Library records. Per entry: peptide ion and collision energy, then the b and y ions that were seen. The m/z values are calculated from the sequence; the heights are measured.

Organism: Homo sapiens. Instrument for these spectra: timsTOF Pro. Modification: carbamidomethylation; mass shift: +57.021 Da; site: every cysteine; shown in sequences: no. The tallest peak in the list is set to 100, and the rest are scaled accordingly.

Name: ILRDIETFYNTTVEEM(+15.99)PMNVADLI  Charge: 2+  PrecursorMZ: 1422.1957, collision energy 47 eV
	m=431.250 h=52 [y4]
	m=530.318 h=53 [y5]
	m=611.388 h=52 [b5]
	m=644.361 h=71 [y6]
	m=740.430 h=84 [b6]
	m=775.402 h=39 [y7]
	m=841.478 h=26 [b7]
	m=872.455 h=100 [y8]
	m=988.546 h=48 [b8]
	m=1019.490 h=41 [y9]
	m=1148.533 h=45 [y10]
	m=1151.609 h=24 [b9]
	m=1265.652 h=34 [b10]
	m=1277.575 h=29 [y11]
	m=1366.700 h=17 [b11]
	m=1376.644 h=47 [y12]
	m=1467.748 h=18 [b12]
	m=1566.816 h=12 [b13]

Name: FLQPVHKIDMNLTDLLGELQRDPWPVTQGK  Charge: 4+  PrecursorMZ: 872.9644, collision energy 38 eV
	m=389.218 h=63 [b3]
	m=433.241 h=45 [y4]
	m=629.362 h=42 [y6]
	m=662.348 h=100 [b11++]
	m=718.890 h=39 [b12++]
	m=805.918 h=61 [y14++]
	m=815.441 h=24 [y7]
	m=862.460 h=52 [y15++]
	m=912.494 h=36 [y8]
	m=940.011 h=41 [b16++]
	m=1027.039 h=35 [y18++]
	m=1027.521 h=58 [y9]
	m=1078.604 h=52 [b9]
	m=1140.603 h=46 [y20++]
	m=1153.614 h=73 [b20++]

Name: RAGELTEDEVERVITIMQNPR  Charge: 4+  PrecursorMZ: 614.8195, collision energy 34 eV
	m=272.172 h=31 [y2]
	m=323.160 h=62 [y5++]
	m=386.215 h=24 [y3]
	m=414.210 h=48 [b4]
	m=501.230 h=46 [b9++]
	m=514.273 h=54 [y4]
	m=527.294 h=20 [b5]
	m=614.353 h=51 [y10++]
	m=628.341 h=36 [b6]
	m=645.314 h=100 [y5]
	m=678.874 h=48 [y11++]
	m=693.336 h=31 [b12++]
	m=728.409 h=33 [y12++]
	m=742.871 h=31 [b13++]
	m=757.384 h=19 [b7]
	m=758.398 h=12 [y6]
	m=792.930 h=38 [y13++]
	m=849.936 h=48 [b15++]
	m=850.443 h=36 [y14++]
	m=859.445 h=28 [y7]
	m=872.411 h=27 [b8]
	m=906.479 h=40 [b16++]
	m=914.965 h=23 [y15++]
	m=965.489 h=39 [y16++]
	m=972.530 h=22 [y8]
	m=1001.453 h=20 [b9]
	m=1229.564 h=18 [b11]

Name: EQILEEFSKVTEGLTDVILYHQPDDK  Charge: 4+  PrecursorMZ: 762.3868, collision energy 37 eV
	m=371.193 h=93 [b3]
	m=377.167 h=48 [y3]
	m=474.219 h=100 [y4]
	m=614.322 h=27 [y10++]
	m=722.359 h=45 [y12++]
	m=739.337 h=81 [y6]
	m=807.412 h=53 [y14++]
	m=889.430 h=30 [b7]
	m=902.400 h=36 [y7]
	m=922.457 h=74 [y16++]
	m=971.991 h=98 [y17++]
	m=1015.484 h=70 [y8]
	m=1036.039 h=70 [y18++]
	m=1128.568 h=20 [y9]
	m=1342.664 h=39 [y11]
	m=1393.200 h=7 [b24++]

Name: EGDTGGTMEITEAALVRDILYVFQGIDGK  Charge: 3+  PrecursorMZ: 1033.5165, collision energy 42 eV
	m=460.167 h=71 [b5]
	m=489.267 h=44 [y5]
	m=618.237 h=75 [b7]
	m=749.277 h=15 [b8]
	m=762.414 h=84 [y13++]
	m=868.491 h=85 [y15++]
	m=991.404 h=16 [b10]
	m=1004.049 h=69 [y18++]
	m=1026.526 h=25 [y9]
	m=1054.573 h=100 [y19++]
	m=1111.115 h=53 [y20++]
	m=1168.078 h=9 [b22++]
	m=1175.636 h=88 [y21++]
	m=1241.156 h=56 [y22++]

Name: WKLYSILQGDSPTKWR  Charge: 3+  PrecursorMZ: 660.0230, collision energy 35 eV
	m=590.341 h=67 [y4]
	m=591.329 h=40 [b4]
	m=594.312 h=58 [y10++]
	m=602.822 h=33 [b10++]
	m=687.394 h=51 [y5]
	m=694.370 h=92 [y12++]
	m=694.864 h=60 [b12++]
	m=774.426 h=47 [y6]
	m=775.902 h=54 [y13++]
	m=791.445 h=31 [b6]
	m=832.444 h=100 [y14++]
	m=889.453 h=22 [y7]
	m=896.491 h=67 [y15++]
	m=946.474 h=49 [y8]
	m=1074.533 h=31 [y9]

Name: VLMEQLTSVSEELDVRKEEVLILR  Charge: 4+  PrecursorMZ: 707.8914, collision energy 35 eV
	m=401.287 h=31 [y3]
	m=473.243 h=35 [b4]
	m=514.371 h=30 [y4]
	m=578.364 h=53 [y9++]
	m=601.301 h=17 [b5]
	m=613.440 h=22 [y5]
	m=627.898 h=100 [y10++]
	m=685.412 h=45 [y11++]
	m=714.385 h=23 [b6]
	m=741.954 h=49 [y12++]
	m=742.482 h=27 [y6]
	m=806.475 h=42 [y13++]
	m=870.996 h=44 [y14++]
	m=871.525 h=15 [y7]
	m=914.512 h=26 [y15++]
	m=915.469 h=44 [b16++]
	m=964.047 h=40 [y16++]
	m=1007.563 h=34 [y17++]
	m=1058.086 h=46 [y18++]
	m=1114.628 h=32 [y19++]

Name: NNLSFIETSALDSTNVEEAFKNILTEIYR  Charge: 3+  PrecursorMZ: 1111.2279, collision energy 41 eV
	m=229.093 h=24 [b2]
	m=342.177 h=95 [b3]
	m=429.209 h=100 [b4]
	m=451.266 h=27 [y3]
	m=575.335 h=24 [y9++]
	m=576.278 h=33 [b5]
	m=580.309 h=25 [y4]
	m=684.388 h=12 [y11++]
	m=689.362 h=71 [b6]
	m=748.909 h=3 [y12++]
	m=794.441 h=18 [y6]
	m=818.404 h=67 [b7]
	m=862.965 h=8 [y14++]
	m=919.452 h=3 [b8]
	m=919.986 h=37 [y15++]
	m=970.510 h=34 [y16++]
	m=1006.484 h=11 [b9]
	m=1014.026 h=29 [y17++]
	m=1021.568 h=13 [y8]
	m=1071.539 h=27 [y18++]
	m=1077.521 h=18 [b10]
	m=1128.081 h=25 [y19++]
	m=1149.663 h=3 [y9]
	m=1163.600 h=35 [y20++]
	m=1190.605 h=12 [b11]
	m=1207.116 h=39 [y21++]
	m=1257.640 h=21 [y22++]
	m=1305.632 h=16 [b12]
	m=1322.161 h=32 [y23++]
	m=1367.768 h=4 [y11]
	m=1378.703 h=12 [y24++]
	m=1392.664 h=12 [b13]
	m=1452.237 h=3 [y25++]
	m=1495.753 h=32 [y26++]
	m=1496.811 h=17 [y12]
	m=1497.751 h=48 [b27++]
	m=1552.295 h=4 [y27++]

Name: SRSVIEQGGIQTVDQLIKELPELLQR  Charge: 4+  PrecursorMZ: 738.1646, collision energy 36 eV
	m=336.687 h=59 [b6++]
	m=378.224 h=42 [y6++]
	m=400.717 h=24 [b7++]
	m=416.262 h=13 [y3]
	m=430.241 h=39 [b4]
	m=529.346 h=15 [y4]
	m=543.325 h=26 [b5]
	m=658.388 h=23 [y5]
	m=672.367 h=44 [b6]
	m=740.448 h=17 [y12++]
	m=755.441 h=100 [y6]
	m=797.962 h=33 [y13++]
	m=799.910 h=26 [b15++]
	m=800.426 h=33 [b7]
	m=847.496 h=24 [y14++]
	m=857.448 h=30 [b8]
	m=868.525 h=20 [y7]
	m=898.020 h=27 [y15++]
	m=914.469 h=26 [b9]
	m=962.049 h=44 [y16++]
	m=997.568 h=25 [y8]
	m=1018.591 h=20 [y17++]
	m=1027.553 h=31 [b10]
	m=1075.613 h=26 [y19++]
	m=1125.663 h=19 [y9]
	m=1139.642 h=16 [y20++]
	m=1155.612 h=7 [b11]
	m=1238.747 h=20 [y10]

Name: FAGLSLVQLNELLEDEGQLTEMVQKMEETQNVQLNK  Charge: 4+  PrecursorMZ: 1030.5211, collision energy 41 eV
	m=589.334 h=38 [b6]
	m=688.403 h=63 [b7]
	m=715.410 h=84 [y6]
	m=910.456 h=88 [y15++]
	m=974.977 h=74 [y16++]
	m=1043.588 h=64 [b10]
	m=1082.043 h=100 [y18++]
	m=1172.631 h=9 [b11]
	m=1174.583 h=53 [y20++]
	m=1296.618 h=71 [y22++]
	m=1361.139 h=69 [y23++]
	m=1417.681 h=73 [y24++]

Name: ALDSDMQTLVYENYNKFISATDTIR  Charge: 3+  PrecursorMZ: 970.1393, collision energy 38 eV
	m=300.155 h=59 [b3]
	m=387.187 h=75 [b4]
	m=502.214 h=100 [b5]
	m=504.278 h=23 [y4]
	m=605.325 h=18 [y5]
	m=633.255 h=65 [b6]
	m=633.346 h=37 [y11++]
	m=676.362 h=39 [y6]
	m=761.313 h=59 [b7]
	m=763.394 h=43 [y7]
	m=771.899 h=80 [y13++]
	m=836.420 h=65 [y14++]
	m=862.361 h=29 [b8]
	m=876.479 h=58 [y8]
	m=917.952 h=65 [y15++]
	m=967.486 h=63 [y16++]
	m=975.445 h=37 [b9]
	m=1023.547 h=46 [y9]
	m=1024.028 h=78 [y17++]
	m=1073.512 h=79 [b18++]
	m=1074.514 h=19 [b10]
	m=1074.552 h=49 [y18++]
	m=1138.582 h=57 [y19++]
	m=1204.102 h=57 [y20++]
	m=1305.131 h=32 [y22++]
	m=1362.645 h=81 [y23++]